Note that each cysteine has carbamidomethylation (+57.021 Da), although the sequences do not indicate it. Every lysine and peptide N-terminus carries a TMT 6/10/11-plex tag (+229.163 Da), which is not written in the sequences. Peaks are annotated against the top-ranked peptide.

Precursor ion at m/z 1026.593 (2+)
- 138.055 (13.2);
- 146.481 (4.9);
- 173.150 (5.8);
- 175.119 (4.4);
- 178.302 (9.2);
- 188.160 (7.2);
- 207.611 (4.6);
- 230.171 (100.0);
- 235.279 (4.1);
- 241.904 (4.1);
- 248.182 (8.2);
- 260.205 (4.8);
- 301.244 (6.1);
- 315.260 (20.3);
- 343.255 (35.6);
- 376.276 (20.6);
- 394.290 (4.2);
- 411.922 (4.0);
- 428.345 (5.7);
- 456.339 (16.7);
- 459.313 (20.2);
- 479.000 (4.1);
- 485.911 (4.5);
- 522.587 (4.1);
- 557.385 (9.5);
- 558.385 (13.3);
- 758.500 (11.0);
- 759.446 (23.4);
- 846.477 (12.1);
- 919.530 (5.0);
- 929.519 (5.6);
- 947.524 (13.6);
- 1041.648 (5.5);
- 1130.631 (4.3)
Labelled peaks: cleaved tag 230.171 | a(1) 315.260 | b(1) 343.255 | y(1) 376.276 | a(2) 428.345 | b(2) 456.339 | y(2)-64 459.313 | b(3) 557.385 | y(3)-64 558.385 | y(5)-64 758.500 | b(5) 759.446 | b(6) 846.477 | a(7) 919.530 | b(7)-18 929.519 | b(7) 947.524 | y(8)-64 1041.648
Match: LITSDSTPSVSLVM(ox)K [99%]
Modified residues: oxidation on M14
Elemental formula: C84[13C]8H160N18[15N]2O29S
Monoisotopic mass: 2051.1590 Da
Bond coverage: 7 of 14
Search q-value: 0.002
Protein match: Inactive phospholipase C-like protein 1 (Plcl1, Q3USB7)
Precursor neutral mass: 2051.171 Da
Order taken from the database: S4-D5, P8-M14

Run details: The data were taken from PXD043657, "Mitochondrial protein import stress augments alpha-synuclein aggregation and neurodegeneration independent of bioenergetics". Sample: Mus musculus. Conditions of this sample: material: spinal cord, Triton X-100 insoluble fraction; extract: 0.5% Triton X-100 insoluble fraction. Cleavage enzyme: trypsin. Acquisition was done on Orbitrap Fusion Lumos.